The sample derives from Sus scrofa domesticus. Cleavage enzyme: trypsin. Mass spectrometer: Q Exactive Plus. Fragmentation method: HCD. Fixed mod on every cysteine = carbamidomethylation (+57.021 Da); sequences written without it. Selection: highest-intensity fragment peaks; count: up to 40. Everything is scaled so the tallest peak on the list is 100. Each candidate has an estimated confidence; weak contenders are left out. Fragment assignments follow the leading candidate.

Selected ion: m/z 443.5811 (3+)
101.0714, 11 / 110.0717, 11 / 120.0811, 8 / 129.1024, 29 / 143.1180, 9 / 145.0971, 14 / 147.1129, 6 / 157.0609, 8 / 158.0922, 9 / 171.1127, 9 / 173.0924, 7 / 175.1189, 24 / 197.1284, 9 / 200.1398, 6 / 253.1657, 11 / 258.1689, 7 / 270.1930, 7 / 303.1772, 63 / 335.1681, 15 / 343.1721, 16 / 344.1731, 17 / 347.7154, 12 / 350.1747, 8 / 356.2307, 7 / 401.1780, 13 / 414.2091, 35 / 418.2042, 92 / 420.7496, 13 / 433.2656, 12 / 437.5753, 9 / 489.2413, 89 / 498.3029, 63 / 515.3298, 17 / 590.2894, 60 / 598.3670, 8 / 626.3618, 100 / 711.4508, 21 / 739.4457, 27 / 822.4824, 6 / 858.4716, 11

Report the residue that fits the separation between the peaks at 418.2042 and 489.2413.
The separation is 71.0371, consistent with alanine (A) at residue mass 71.0371.

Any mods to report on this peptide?
Yes; deamidation on N9.

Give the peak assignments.
175.1189 y1 +R
303.1772 y3 +GA
418.2042 y4 +N[Deamidated]
489.2413 y5 +A
590.2894 y6 +T
270.1930 b2 +LR
498.3029 b4 +LD
626.3618 b5 +Q
739.4457 b6 +L
420.7496 b7^2+ +T
158.0922 y1-NH3
401.1780 y4-NH3
253.1657 b2-NH3
822.4824 b7-H2O
598.3670 a5
711.4508 a6
437.5753 parent-H2O^3+
145.0971 int(TA-CO)
173.0924 int(TA)
101.0714 imm. Q

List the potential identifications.
LRLDQLTAN[Deamidated]GAR (confidence 99%)

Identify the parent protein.
Glial fibrillary acidic protein (GFAP, A0A4X1TIJ4), residues 121 to 132; it is shared, with other genes numbering 5.

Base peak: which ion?
m/z 626.3618 corresponds to b5, i.e. the first 5 residues (LRLDQ), charge 1+.

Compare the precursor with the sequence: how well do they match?
The m/z calculates to 443.5809, so the error is +0.5 ppm.

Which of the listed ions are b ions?
b2, b4, b5, b6 and b7.